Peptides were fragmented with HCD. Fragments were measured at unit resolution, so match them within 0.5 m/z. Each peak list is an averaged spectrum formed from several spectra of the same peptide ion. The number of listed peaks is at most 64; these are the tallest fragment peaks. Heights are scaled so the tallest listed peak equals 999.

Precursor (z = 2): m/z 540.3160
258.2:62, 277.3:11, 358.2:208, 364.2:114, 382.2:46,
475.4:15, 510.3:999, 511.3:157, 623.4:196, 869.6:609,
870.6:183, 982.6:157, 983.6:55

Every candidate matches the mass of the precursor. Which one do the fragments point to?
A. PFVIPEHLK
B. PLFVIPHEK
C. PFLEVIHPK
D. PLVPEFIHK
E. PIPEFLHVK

B; PLFVIPHEK. b and y ions matched: 2 for A, 5 for B, 2 for C, 2 for D and 2 for E.

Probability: 0.99
Peak annotations: 510.3 is y4+, 869.6 is y7+, 358.2 is b3+, 623.4 is y5+, 870.6 is y7+ M+1, 511.3 is y4+ M+1, 982.6 is y8+, 258.2 is y2-H2O+, 983.6 is y8+ M+1